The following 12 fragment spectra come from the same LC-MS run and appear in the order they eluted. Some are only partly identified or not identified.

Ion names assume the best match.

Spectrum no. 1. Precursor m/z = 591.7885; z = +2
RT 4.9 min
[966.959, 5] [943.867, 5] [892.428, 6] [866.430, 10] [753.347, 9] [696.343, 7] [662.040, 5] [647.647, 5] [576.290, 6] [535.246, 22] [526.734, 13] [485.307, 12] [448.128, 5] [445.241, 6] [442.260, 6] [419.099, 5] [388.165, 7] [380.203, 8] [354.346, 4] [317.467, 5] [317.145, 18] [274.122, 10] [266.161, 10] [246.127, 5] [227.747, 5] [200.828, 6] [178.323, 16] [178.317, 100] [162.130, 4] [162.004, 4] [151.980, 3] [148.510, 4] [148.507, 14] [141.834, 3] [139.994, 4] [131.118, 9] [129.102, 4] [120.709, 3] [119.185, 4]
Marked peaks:
| m/z | ion |
|---|---|
| 317.145 | y3 +PSN |
| 445.241 | y4 +K |
| 696.343 | y6 +NH |
| 535.246 | y9++ +C[Carbamidomethyl]NV |
| 274.122 | b2 +IC[Carbamidomethyl] |
| 388.165 | b3 +N |
| 866.430 | b7 |
| 892.428 | y8-NH3 |
| 526.734 | y9-NH3++ |
| 246.127 | a2 |
| 380.203 | int. NHK |
First choice: IC[Carbamidomethyl]NVNHKPSN - near certain, 99%
Precursor error: +1.1 ppm
Cleavages seen: 6 of 9
Measured neutral mass: 1181.562 Da
Residues whose order the peaks leave open: N5-H6, P8-N10

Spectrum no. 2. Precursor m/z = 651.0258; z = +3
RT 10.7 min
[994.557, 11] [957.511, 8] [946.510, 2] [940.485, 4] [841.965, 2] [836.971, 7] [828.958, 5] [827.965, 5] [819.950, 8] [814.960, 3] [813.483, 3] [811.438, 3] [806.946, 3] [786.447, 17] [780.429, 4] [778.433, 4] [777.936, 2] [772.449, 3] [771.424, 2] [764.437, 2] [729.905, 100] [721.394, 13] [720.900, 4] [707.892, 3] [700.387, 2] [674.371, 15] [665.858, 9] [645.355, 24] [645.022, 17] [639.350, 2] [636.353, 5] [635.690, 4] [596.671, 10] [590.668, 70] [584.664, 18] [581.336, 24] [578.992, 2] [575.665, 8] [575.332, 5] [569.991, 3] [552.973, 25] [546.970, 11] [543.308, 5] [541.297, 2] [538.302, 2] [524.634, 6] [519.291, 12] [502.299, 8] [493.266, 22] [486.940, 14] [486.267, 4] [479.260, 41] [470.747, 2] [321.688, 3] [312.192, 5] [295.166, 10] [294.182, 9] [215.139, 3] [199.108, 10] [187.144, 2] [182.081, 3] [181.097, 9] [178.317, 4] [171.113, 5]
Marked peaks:
| m/z | ion |
|---|---|
| 182.081 | y1 +Y |
| 295.166 | y2 +L |
| 493.266 | y4 +PT |
| 994.557 | y9 |
| 486.267 | b4 |
| 321.688 | b5++ +R |
| 957.511 | b8 +TVD |
| 479.260 | b8++ |
| 543.308 | b9++ +K |
| 665.858 | b12++ +STG |
| 729.905 | b13++ +K |
| 778.433 | b14++ +P |
| 828.958 | b15++ +T |
| 940.485 | b8-NH3 |
| 470.747 | b8-NH3++ |
| 720.900 | b13-H2O++ |
| 721.394 | b13-NH3++ |
| 819.950 | b15-H2O++ |
| 645.022 | precursor-H2O+++ |
| 645.355 | precursor-NH3+++ |
| 171.113 | int. PT-CO |
| 181.097 | int. PT-H2O |
| 187.144 | int. TL-CO |
| 199.108 | int. PT |
| 215.139 | int. TL |
| 294.182 | int. PTL-H2O |
| 312.192 | int. PTL |
First choice: RVTERTVDKSTGKPTLY - near certain, 99%
Precursor error: +1.1 ppm
Cleavages seen: 9 of 16
Taxon: Homo sapiens
Measured neutral mass: 1950.056 Da
Residues whose order the peaks leave open: R1-E4, T6-D8, S10-G12

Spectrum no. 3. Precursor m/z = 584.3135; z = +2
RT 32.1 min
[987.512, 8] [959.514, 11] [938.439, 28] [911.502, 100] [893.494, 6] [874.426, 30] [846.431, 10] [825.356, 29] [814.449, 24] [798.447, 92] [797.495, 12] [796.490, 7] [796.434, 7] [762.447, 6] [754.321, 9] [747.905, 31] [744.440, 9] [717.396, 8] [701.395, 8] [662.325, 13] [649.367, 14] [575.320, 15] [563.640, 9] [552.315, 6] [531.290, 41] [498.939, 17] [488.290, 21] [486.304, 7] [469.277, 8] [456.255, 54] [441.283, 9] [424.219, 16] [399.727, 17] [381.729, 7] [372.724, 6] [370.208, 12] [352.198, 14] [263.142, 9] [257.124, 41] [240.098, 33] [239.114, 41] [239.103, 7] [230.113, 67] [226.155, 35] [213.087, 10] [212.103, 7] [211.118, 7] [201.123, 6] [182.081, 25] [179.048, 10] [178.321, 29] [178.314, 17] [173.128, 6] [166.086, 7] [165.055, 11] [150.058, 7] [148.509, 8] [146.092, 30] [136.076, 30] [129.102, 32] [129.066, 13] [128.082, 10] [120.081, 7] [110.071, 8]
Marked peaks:
| m/z | ion |
|---|---|
| 150.058 | y1 +M |
| 263.142 | y2 +L |
| 488.290 | y4 +PK |
| 717.396 | y7 +GTA |
| 814.449 | y8 +P |
| 911.502 | y9 +P |
| 456.255 | y9++ |
| 257.124 | b2 +QQ |
| 796.434 | y8-H2O |
| 893.494 | y9-H2O |
| 239.114 | b2-H2O |
| 240.098 | b2-NH3 |
| 662.325 | b7-H2O |
| 212.103 | int. GTA-H2O |
| 230.113 | int. GTA |
| 424.219 | int. PPGTA |
| 552.315 | int. PGTAPK |
First choice: QQPPGTAPKLM - near certain, 99%
Precursor error: +0.6 ppm
Cleavages seen: 6 of 10
Taxon: Homo sapiens
Measured neutral mass: 1166.612 Da
Residues whose order the peaks leave open: G5-A7, P8-K9

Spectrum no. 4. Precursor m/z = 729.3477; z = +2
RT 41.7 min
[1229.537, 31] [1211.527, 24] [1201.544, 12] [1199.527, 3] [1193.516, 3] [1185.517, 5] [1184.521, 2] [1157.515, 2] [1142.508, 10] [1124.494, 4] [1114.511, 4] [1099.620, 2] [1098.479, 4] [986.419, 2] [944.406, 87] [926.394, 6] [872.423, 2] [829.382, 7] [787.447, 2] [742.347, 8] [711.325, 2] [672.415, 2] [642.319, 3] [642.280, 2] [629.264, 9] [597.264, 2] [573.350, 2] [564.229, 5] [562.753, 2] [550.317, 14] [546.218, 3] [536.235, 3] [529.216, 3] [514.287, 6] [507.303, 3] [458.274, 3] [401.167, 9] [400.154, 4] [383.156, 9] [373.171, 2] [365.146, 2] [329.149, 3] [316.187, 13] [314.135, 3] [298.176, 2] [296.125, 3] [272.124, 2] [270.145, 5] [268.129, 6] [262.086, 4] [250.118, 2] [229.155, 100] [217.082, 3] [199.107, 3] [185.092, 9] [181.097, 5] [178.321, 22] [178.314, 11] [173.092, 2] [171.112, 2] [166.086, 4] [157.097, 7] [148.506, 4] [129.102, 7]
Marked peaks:
| m/z | ion |
|---|---|
| 229.155 | y2 +PL |
| 316.187 | y3 +S |
| 514.287 | y5 +PT |
| 629.264 | b5 |
| 742.347 | b6 +I |
| 829.382 | b7 +S |
| 944.406 | b8 +D |
| 1142.508 | b10 +PT |
| 1229.537 | b11 +S |
| 298.176 | y3-H2O |
| 926.394 | b8-H2O |
| 1124.494 | b10-H2O |
| 562.753 | b10-H2O++ |
| 1211.527 | b11-H2O |
| 1114.511 | a10 |
| 1201.544 | a11 |
| 157.097 | int. SP-CO |
| 171.112 | int. PT-CO |
| 181.097 | int. PT-H2O |
| 185.092 | int. SP |
| 199.107 | int. PT |
| 296.125 | int. DPT-H2O |
| 314.135 | int. DPT |
| 401.167 | int. SDPT |
First choice: N[Deamidated]NRENISDPTSPL - likely, 70% / NNREN[Deamidated]ISDPTSPL - long shot, 15% / NN[Deamidated]RENISDPTSPL - long shot, 15%
Too few site-determining ions to place the modification firmly.
Taxon: Homo sapiens
Measured neutral mass: 1456.681 Da

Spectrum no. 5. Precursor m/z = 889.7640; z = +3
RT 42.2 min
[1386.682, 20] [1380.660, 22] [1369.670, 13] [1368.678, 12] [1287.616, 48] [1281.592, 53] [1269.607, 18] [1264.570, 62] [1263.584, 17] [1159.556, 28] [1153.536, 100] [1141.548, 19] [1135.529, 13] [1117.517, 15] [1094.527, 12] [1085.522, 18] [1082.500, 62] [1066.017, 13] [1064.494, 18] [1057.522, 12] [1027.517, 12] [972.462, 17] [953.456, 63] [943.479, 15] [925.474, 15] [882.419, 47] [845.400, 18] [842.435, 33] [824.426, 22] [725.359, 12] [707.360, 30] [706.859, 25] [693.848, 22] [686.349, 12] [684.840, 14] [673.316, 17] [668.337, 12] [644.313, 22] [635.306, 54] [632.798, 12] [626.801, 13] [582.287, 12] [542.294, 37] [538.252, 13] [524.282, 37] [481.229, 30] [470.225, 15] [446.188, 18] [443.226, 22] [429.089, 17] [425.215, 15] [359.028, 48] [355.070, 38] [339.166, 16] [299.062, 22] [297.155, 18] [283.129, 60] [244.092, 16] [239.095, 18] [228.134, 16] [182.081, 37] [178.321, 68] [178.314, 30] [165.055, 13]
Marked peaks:
| m/z | ion |
|---|---|
| 182.081 | y1 +Y |
| 283.129 | y2 +T |
| 481.229 | y4 +PT |
| 538.252 | y5 +G |
| 882.419 | y8 +KES |
| 953.456 | y9 +A |
| 1082.500 | y10 +E |
| 1153.536 | y11 +A |
| 1281.592 | y12 +Q |
| 1380.660 | y13 +V |
| 1269.607 | y25++ |
| 443.226 | b4 |
| 542.294 | b5 +V |
| 686.349 | b7 +GS |
| 842.435 | b9 +GV |
| 943.479 | b10 +T |
| 1159.556 | b12 +TD |
| 1287.616 | b13 +Q |
| 644.313 | b13++ |
| 1386.682 | b14 +V |
| 693.848 | b14++ |
| 1064.494 | y10-H2O |
| 1135.529 | y11-H2O |
| 1263.584 | y12-H2O |
| 1264.570 | y12-NH3 |
| 297.155 | b3-H2O |
| 425.215 | b4-H2O |
| 524.282 | b5-H2O |
| 582.287 | b6-NH3 |
| 668.337 | b7-H2O |
| 725.359 | b8-H2O |
| 824.426 | b9-H2O |
| 925.474 | b10-H2O |
| 1141.548 | b12-H2O |
| 635.306 | b13-H2O++ |
| 1368.678 | b14-H2O |
| 1369.670 | b14-NH3 |
| 684.840 | b14-H2O++ |
| 1085.522 | b22-NH3++ |
| 228.134 | int. QV |
| 244.092 | int. DQ |
| 446.188 | int. TTDQ |
First choice: EGKQVGSGVTTDQVQAEAKESGPTTY - near certain, 99%
Precursor error: +1.1 ppm
Cleavages seen: 17 of 25
Measured neutral mass: 2666.270 Da
Residues whose order the peaks leave open: G2-Q4, G6-S7, G8-V9, T11-D12, K19-S21, P23-T24

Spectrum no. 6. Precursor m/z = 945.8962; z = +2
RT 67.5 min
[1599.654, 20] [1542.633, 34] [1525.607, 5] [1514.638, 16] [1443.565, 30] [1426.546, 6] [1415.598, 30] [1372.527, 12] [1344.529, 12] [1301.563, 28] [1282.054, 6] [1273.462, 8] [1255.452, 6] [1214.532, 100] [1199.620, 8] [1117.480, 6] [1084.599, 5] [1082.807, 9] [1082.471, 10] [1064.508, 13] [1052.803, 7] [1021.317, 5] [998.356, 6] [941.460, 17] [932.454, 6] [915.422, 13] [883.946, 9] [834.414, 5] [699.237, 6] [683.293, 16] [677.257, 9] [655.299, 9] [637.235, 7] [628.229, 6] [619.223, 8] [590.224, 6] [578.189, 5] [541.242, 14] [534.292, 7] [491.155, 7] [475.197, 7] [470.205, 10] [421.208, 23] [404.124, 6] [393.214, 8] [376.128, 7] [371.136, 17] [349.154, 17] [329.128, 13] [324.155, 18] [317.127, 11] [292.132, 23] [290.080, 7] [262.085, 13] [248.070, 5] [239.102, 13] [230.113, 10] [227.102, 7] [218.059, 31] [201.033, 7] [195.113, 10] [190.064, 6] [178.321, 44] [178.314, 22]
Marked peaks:
| m/z | ion |
|---|---|
| 292.132 | y2 +C[Carbamidomethyl]L |
| 349.154 | y3 +G |
| 1117.480 | y11 |
| 1214.532 | y12 +P |
| 1301.563 | y13 +S |
| 1415.598 | y14 +N |
| 590.224 | b5 |
| 677.257 | b6 +S |
| 998.356 | b9 +PSD[Cation:Na] |
| 1273.462 | b12 +TSS |
| 1372.527 | b13 +V |
| 1443.565 | b14 +A |
| 1542.633 | b15 +V |
| 1599.654 | b16 +G |
| 329.128 | b3-H2O |
| 1255.452 | b12-H2O |
| 1426.546 | b14-NH3 |
| 1525.607 | b15-NH3 |
| 1344.529 | a13 |
| 1514.638 | a15 |
| 190.064 | int. GC[Carbamidomethyl]-CO |
| 218.059 | int. GC[Carbamidomethyl] |
| 248.070 | int. SC[Carbamidomethyl] |
| 262.085 | int. C[Carbamidomethyl]E-CO |
| 290.080 | int. C[Carbamidomethyl]E |
| 317.127 | int. VGC[Carbamidomethyl] |
| 404.124 | int. C[Carbamidomethyl]EN |
| 491.155 | int. SC[Carbamidomethyl]EN |
First choice: VSC[Carbamidomethyl]ENSPSDTSSVAVGC[Carbamidomethyl]L and a sodium ion in place of a proton (+21.982 Da), position not fixed by the fragments - very likely, 90%
Taxon: Homo sapiens
Measured neutral mass: 1889.778 Da

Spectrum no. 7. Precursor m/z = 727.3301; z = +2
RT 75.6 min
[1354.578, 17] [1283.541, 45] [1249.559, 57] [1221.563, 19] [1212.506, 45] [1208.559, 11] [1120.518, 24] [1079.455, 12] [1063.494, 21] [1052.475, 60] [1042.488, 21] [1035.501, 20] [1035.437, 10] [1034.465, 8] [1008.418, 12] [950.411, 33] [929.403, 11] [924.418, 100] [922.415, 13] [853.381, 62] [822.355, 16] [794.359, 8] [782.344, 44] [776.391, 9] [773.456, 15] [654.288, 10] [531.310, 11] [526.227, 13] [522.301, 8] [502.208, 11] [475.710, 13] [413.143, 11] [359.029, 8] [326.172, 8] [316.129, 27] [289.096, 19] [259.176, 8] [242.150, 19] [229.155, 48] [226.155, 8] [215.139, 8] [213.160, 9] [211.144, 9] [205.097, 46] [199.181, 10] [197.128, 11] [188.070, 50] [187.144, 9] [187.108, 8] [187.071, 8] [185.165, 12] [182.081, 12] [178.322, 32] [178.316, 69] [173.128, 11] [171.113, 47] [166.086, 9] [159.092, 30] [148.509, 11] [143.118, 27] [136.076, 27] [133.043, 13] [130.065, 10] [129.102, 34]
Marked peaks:
| m/z | ion |
|---|---|
| 205.097 | y1 +W |
| 413.143 | y3 +GE[Cation:Na] |
| 526.227 | y4 +L |
| 654.288 | y5 +Q |
| 782.344 | y7 +GA |
| 853.381 | y8 +A |
| 924.418 | y9 +A |
| 1052.475 | y10 +Q |
| 1212.506 | y11 +C[Carbamidomethyl] |
| 1283.541 | y12 +A |
| 1354.578 | y13 +A |
| 171.113 | b2 +VA |
| 242.150 | b3 +A |
| 1249.559 | b13 |
| 1034.465 | y10-H2O |
| 143.118 | a2 |
| 1221.563 | a13 |
| 289.096 | int. C[Carbamidomethyl]Q |
| 133.043 | imm C(cam) |
| 159.092 | imm W |
First choice: VAAC[Carbamidomethyl]QAAGAQLGEW and a sodium ion in place of a proton (+21.982 Da), position not fixed by the fragments - very likely, 90%
Taxon: Homo sapiens
Measured neutral mass: 1452.646 Da

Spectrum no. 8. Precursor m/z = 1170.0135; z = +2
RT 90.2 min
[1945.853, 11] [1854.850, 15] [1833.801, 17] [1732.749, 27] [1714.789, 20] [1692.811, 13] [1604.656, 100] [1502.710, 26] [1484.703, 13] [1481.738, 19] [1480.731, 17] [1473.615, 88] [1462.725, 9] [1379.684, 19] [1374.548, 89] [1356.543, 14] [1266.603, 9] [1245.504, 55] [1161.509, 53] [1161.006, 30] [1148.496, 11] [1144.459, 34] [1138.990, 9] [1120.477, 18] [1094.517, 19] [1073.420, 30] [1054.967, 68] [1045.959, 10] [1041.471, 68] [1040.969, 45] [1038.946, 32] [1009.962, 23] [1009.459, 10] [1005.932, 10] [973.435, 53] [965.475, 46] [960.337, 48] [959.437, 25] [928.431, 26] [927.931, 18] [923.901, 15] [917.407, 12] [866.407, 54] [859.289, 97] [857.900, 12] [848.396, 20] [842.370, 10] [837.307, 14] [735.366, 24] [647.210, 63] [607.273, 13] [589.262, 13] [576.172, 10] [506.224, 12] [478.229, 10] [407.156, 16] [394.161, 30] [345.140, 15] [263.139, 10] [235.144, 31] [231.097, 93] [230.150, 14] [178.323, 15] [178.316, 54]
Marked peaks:
| m/z | ion |
|---|---|
| 231.097 | y2 +PD |
| 394.161 | y3 +Y |
| 859.289 | y7 |
| 960.337 | y8 +T |
| 1073.420 | y9 +L |
| 1144.459 | y10 +A |
| 1245.504 | y11 +T |
| 1374.548 | y12 +E |
| 1473.615 | y13 +V |
| 1604.656 | y14 +M |
| 1732.749 | y15 +K |
| 1833.801 | y16 +T |
| 917.407 | y16++ |
| 1038.946 | y19++ +GGE |
| 1120.477 | y20++ +Y |
| 263.139 | b2 +VY |
| 506.224 | b5 +GGE |
| 607.273 | b6 +T |
| 735.366 | b7 +K |
| 866.407 | b8 +M |
| 965.475 | b9 +V |
| 1094.517 | b10 +E |
| 1266.603 | b12 +TA |
| 1379.684 | b13 +L |
| 1480.731 | b14 +T |
| 1714.789 | b16 +PD[Cation:Na] |
| 857.900 | b16++ |
| 1945.853 | b18 +AC[Carbamidomethyl] |
| 973.435 | b18++ |
| 1054.967 | b19++ +Y |
| 1356.543 | y12-H2O |
| 589.262 | b6-H2O |
| 848.396 | b8-H2O |
| 1462.725 | b14-H2O |
| 1045.959 | b19-H2O++ |
| 235.144 | a2 |
| 478.229 | a5 |
| 1161.006 | precursor-H2O++ |
| 1161.509 | precursor-NH3++ |
| 230.150 | int. TK |
| 345.140 | int. GGET |
| 407.156 | int. YGGE |
| 1481.738 | b14 isotope |
First choice: VYGGETKMVETALTPDAC[Carbamidomethyl]YPD, carrying a sodium ion in place of a proton (+21.982 Da) at an undetermined site - very likely, 90%
Taxon: Homo sapiens
Measured neutral mass: 2338.012 Da

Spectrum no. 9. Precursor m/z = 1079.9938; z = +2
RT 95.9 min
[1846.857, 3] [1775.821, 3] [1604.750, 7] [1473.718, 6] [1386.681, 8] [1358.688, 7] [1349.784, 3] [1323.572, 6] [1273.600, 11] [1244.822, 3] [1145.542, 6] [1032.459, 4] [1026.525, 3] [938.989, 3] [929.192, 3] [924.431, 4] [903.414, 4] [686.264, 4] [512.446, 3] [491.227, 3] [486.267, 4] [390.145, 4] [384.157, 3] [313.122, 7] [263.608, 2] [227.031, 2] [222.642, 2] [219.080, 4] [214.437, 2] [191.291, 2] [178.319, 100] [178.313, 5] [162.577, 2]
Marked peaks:
| m/z | ion |
|---|---|
| 313.122 | y2 +M[Oxidation]F |
| 384.157 | y3 +A |
| 686.264 | y6 +MGN |
| 486.267 | b4 |
| 903.414 | b8 |
| 1032.459 | b9 +E |
| 1145.542 | b10 +L |
| 1273.600 | b11 +Q |
| 1386.681 | b12 +L |
| 1473.718 | b13 +S |
| 1604.750 | b14 +M |
| 1775.821 | b16 +GN |
| 1846.857 | b17 +A |
| 491.227 | y5-CH4SO |
| 1358.688 | a12 |
| 390.145 | int. SMGN |
First choice: RTLN[Deamidated]QSSDELQLSMGNAM[Oxidation]F - very likely, 90%
Precursor error: +2.8 ppm
Cleavages seen: 10 of 18
Taxon: Homo sapiens
Measured neutral mass: 2157.973 Da
Residues whose order the peaks leave open: R1-N4, Q5-D8, G15-N16, M18-F19

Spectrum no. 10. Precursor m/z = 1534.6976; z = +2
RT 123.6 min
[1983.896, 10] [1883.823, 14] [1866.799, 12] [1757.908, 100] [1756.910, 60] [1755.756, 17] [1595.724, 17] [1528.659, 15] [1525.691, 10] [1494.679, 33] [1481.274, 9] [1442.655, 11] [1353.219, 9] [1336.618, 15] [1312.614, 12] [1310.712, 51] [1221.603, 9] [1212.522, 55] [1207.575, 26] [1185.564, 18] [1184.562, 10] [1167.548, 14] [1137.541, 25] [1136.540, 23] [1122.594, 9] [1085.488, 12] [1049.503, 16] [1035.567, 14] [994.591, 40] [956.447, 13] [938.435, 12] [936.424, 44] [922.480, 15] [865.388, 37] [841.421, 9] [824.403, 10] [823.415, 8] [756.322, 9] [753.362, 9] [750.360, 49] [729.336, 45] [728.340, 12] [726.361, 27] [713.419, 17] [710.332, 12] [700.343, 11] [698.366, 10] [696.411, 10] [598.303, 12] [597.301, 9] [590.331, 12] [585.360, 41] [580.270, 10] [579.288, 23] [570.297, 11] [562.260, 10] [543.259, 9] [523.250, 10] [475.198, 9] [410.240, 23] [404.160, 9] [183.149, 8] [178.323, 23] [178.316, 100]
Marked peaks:
| m/z | ion |
|---|---|
| 590.331 | y5 |
| 750.360 | y6 +C[Carbamidomethyl] |
| 865.388 | y7 +D |
| 936.424 | y8 +A |
| 1049.503 | y9 +L |
| 1136.540 | y10 +S |
| 1207.575 | y11 +A |
| 1336.618 | y12 +E |
| 1494.679 | y14 +GT |
| 1595.724 | y15 +T |
| 1755.756 | y16 +C[Carbamidomethyl] |
| 1883.823 | y17 +Q |
| 597.301 | b7 |
| 728.340 | b8 +M |
| 841.421 | b9 +L |
| 956.447 | b10 +D |
| 1085.488 | b11 +E |
| 1184.562 | b12 +V |
| 1312.614 | b13 +Q |
| 1866.799 | y17-NH3 |
| 579.288 | b7-H2O |
| 580.270 | b7-NH3 |
| 710.332 | b8-H2O |
| 823.415 | b9-H2O |
| 824.403 | b9-NH3 |
| 938.435 | b10-H2O |
| 1167.548 | b12-NH3 |
| 700.343 | a8 |
| 1525.691 | precursor-NH3++ |
| 404.160 | int. DC[Carbamidomethyl]K |
| 475.198 | int. ADC[Carbamidomethyl]K |
| 570.297 | int. PIMLD |
| 598.303 | b7 isotope |
| 1137.541 | y10 isotope |
| 1185.564 | b12 isotope |
First choice: GQGSGPIMLDEVQC[Carbamidomethyl]TGTEASLADC[Carbamidomethyl]KSLGW as its M+1 isotope - near certain, 99%
Cleavages seen: 17 of 28
Taxon: Homo sapiens
Measured neutral mass: 3067.381 Da (M+1 peak)
Residues whose order the peaks leave open: G1-I7, G16-T17, K25-W29

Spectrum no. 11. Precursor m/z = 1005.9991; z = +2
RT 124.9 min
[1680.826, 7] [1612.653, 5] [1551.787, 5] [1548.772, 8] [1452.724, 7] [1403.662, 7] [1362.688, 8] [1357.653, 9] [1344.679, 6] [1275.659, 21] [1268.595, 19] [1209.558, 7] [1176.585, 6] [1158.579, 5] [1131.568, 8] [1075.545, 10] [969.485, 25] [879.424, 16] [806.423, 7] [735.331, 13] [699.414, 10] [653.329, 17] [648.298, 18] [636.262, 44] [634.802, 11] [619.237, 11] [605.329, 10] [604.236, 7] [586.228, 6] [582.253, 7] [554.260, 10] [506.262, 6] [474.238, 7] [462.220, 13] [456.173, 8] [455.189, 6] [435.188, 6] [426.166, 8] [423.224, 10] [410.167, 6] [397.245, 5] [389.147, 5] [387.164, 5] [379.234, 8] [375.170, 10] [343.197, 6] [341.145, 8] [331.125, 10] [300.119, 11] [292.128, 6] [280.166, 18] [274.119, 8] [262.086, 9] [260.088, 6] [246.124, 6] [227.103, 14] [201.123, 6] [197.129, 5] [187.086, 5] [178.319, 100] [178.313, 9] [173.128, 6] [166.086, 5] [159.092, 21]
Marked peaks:
| m/z | ion |
|---|---|
| 462.220 | y5 |
| 648.298 | y6 +W |
| 735.331 | y7 +S |
| 1131.568 | y11 |
| 1357.653 | y13 +PE |
| 343.197 | b3 +VKD |
| 506.262 | b4 +Y |
| 653.329 | b5 +F |
| 879.424 | b7 +PE |
| 1075.545 | b9 +PV |
| 1176.585 | b10 +T |
| 1275.659 | b11 +V |
| 1362.688 | b12 +S |
| 1548.772 | b13 +W |
| 1158.579 | b10-H2O |
| 1344.679 | b12-H2O |
| 260.088 | int. N[Deamidated]SG |
| 331.125 | int. N[Deamidated]SGA |
| 389.147 | int. SWN[Deamidated] |
| 397.245 | int. PVTV |
| 423.224 | int. PEPV |
| 426.166 | int. DYF |
| 474.238 | int. TVSW |
| 554.260 | int. KDYF |
| 159.092 | imm W |
First choice: VKDYFPEPVTVSWN[Deamidated]SGAL as its M+1 isotope - very likely, 90%
Cleavages seen: 9 of 17
Measured neutral mass: 2009.984 Da (M+1 peak)
Residues whose order the peaks leave open: V1-D3, P6-E7, P8-V9, N14-L18

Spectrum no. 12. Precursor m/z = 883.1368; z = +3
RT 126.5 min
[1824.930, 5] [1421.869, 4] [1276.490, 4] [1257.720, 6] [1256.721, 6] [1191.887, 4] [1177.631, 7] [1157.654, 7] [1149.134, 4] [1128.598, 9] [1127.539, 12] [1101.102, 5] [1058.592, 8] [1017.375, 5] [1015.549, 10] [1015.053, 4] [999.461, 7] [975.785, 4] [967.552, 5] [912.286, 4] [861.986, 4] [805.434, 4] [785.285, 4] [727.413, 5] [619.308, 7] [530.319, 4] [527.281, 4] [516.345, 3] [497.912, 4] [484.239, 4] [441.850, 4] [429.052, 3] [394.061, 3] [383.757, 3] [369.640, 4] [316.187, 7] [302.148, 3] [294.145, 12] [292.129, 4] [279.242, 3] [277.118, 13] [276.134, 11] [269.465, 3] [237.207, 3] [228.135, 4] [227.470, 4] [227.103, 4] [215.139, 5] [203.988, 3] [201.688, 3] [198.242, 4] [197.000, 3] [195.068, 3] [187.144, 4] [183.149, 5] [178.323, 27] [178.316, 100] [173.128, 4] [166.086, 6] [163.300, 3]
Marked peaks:
| m/z | ion |
|---|---|
| 166.086 | y1 +F |
| 294.145 | y2 +Q |
| 619.308 | y5 +PEV |
| 215.139 | b2 +TI |
| 316.187 | b3 +T |
| 530.319 | b5 +LT |
| 1058.592 | b10 |
| 1157.654 | b11 +V |
| 1256.721 | b12 +V |
| 1015.053 | b19++ |
| 1177.631 | b22++ +PEV |
| 276.134 | y2-H2O |
| 277.118 | y2-NH3 |
| 187.144 | a2 |
| 1015.549 | b19++ isotope |
| 1257.720 | b12 isotope |
First choice: TITLTPKVTCVVVDISKDDPEVQF - very likely, 90%
Precursor error: +2.2 ppm
Cleavages seen: 9 of 23
Measured neutral mass: 2646.389 Da
Residues whose order the peaks leave open: T1-I2, L4-T5, P6-C10, V13-D19, P20-V22

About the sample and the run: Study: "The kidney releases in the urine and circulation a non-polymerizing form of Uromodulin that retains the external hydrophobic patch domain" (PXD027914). Sampled organism(s): Homo sapiens. Recorded for this sample: method: Orbitrap Fusion Lumos, chymotrypsin digest, EThcD. Protein cleavage by chymotrypsin. Peptide fragmentation: HCD.